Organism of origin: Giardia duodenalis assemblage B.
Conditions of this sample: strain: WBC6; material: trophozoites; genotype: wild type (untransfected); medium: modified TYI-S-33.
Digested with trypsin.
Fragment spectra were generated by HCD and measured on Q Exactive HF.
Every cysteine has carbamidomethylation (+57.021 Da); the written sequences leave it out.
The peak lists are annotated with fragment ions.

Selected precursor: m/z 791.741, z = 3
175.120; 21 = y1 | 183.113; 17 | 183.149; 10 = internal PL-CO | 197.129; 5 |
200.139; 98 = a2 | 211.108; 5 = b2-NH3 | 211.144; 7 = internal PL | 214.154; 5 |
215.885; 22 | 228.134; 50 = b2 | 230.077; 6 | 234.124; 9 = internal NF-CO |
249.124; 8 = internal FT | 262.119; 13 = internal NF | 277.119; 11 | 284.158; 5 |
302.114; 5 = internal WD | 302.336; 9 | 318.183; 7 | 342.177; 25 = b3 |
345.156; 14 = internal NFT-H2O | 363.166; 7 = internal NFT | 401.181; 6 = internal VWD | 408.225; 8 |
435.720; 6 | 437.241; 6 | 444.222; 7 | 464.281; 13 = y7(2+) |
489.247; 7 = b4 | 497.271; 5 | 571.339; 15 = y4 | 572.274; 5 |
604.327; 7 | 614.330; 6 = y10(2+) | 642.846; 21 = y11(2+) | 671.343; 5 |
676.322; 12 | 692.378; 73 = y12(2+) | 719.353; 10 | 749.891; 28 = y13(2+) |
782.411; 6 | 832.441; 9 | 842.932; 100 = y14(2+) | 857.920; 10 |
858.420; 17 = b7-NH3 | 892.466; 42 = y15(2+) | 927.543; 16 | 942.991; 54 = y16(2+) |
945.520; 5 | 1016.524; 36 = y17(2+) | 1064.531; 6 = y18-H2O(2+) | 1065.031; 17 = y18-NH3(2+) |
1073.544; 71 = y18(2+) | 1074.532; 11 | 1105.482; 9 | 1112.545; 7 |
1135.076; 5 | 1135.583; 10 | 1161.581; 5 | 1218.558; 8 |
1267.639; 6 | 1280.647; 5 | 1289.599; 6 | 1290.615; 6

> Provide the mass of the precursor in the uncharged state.
2372.201 Da, calculated as (m/z − 1.00728) × 3.

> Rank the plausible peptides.
NINFTVWDVGGQDSIRPLWR 99%

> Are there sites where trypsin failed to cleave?
None were missed.

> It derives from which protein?
ADP-ribosylation factor (QR46_4134, A0A132NP56), residues 60 to 79.

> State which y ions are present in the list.
y1, y4, y7, y10, y11, y12, y13, y14, y15, y16, y17 and y18.

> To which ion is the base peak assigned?
m/z 842.932 is assigned as y14(2+), that is, the last 14 residues (WDVGGQDSIRPLWR), charge 2+.